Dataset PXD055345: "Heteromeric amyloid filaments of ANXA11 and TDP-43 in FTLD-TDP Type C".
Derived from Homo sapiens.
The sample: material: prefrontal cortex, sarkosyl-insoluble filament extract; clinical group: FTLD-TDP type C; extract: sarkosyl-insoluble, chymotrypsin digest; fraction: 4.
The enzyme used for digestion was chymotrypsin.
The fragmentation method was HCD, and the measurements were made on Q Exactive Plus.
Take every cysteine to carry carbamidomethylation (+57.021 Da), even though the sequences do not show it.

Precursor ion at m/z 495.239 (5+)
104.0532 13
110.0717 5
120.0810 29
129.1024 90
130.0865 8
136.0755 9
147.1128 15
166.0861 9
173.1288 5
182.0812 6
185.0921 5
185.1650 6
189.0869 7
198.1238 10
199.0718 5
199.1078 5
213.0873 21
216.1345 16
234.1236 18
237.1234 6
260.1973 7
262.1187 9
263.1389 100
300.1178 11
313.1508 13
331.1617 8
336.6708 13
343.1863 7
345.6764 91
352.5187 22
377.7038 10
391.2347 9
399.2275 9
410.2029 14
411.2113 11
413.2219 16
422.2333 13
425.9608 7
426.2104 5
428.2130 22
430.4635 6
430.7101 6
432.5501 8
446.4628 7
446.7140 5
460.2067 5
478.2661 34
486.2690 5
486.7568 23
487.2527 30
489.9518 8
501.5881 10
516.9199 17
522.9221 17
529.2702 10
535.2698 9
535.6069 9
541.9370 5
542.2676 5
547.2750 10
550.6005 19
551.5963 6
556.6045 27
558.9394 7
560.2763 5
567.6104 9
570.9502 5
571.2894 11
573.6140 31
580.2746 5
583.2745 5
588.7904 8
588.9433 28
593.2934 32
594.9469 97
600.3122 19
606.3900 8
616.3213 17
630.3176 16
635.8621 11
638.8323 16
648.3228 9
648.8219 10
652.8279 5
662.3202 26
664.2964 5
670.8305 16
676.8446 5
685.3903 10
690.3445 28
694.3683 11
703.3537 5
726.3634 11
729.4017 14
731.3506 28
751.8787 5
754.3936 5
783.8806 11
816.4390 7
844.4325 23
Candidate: RRCKLEEM[Oxidation]GFKDTDPDSKPF
ID confidence: 99%
Modifications: oxidation on M8
Theoretical neutral mass: 2471.1573 Da
Explained intensity: 47%
Backbone bonds with an ion: 15 of 19
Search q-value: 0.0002
Residues whose order the peaks leave open: R1-C3, K4-E6
Fragment assignments: M immonium 104.0532 | F immonium 120.0810 | y1 166.0861 | int DP-CO 185.0921 | int SK-H2O 198.1238 | int DP 213.0873 | int SK 216.1345 | b3 2+ 237.1234 | y2 263.1389 | int PDS 300.1178 | int DSK-H2O 313.1508 | int DSK 331.1617 | y6-H2O 2+ 336.6708 | y6 2+ 345.6764 | y3 391.2347 | b6 2+ 422.2333 | int PDSK 428.2130 | int KDTD 460.2067 | y4 478.2661 | b7 2+ 486.7568 | b12 3+ 522.9221 | b13 3+ 556.6045 | b8 2+ 560.2763 | b9-NH3 2+ 580.2746 | b9 2+ 588.7904 | y5 593.2934 | b14 3+ 594.9469 | b10 2+ 662.3202 | y6 690.3445 | b11 2+ 726.3634 | b12 2+ 783.8806